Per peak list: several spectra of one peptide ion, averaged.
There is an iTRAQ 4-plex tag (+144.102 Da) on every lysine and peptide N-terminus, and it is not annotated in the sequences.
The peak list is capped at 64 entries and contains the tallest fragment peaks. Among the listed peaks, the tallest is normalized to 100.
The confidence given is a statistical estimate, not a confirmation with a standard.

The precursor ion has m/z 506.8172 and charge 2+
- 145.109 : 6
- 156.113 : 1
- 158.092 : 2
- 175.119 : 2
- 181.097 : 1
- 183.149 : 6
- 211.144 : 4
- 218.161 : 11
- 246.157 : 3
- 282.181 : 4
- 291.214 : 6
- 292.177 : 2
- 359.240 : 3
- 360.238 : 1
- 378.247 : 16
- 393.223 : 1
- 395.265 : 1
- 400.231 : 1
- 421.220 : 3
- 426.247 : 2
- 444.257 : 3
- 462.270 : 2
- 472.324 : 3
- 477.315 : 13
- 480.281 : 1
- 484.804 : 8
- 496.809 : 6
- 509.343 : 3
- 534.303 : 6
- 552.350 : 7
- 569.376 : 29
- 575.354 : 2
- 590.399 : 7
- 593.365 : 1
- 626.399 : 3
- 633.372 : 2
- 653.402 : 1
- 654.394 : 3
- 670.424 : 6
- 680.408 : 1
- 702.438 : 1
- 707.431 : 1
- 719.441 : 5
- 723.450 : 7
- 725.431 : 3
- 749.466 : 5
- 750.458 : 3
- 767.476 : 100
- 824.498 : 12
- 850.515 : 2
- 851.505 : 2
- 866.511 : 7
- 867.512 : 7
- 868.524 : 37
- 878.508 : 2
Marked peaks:
* 767.48 = y(7)
* 569.38 = y(5)
* 218.16 = a(1)
* 552.35 = y(5)-NH3
* 183.15 = internal PL-CO
* 145.11 = intact tag
* 670.42 = y(6)
* 749.47 = y(7)-H2O
* 282.18 = internal PLA
* 211.14 = internal PL
* 750.46 = y(7)-NH3
* 246.16 = b(1)
* 626.40 = a(5)
* 654.39 = b(5)
* 725.43 = b(6)
* 359.24 = y(3)
* 472.32 = y(4)
* 444.26 = b(3)
* 426.25 = b(3)-H2O
* 175.12 = y(1)
* 158.09 = y(1)-NH3
* 395.27 = internal PLAL
* 593.37 = internal PTPLAL
* 653.40 = y(6)-NH3
* 480.28 = internal PTPLA
* 360.24 = y(3) iso1
Potential peptides: {"TPTPLALR": "high, 99%"}
Modified residues: only the fixed ones
Calculated mass: 1011.6199 Da

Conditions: Biological source: Plasmodium falciparum. Fragmentation type: HCD.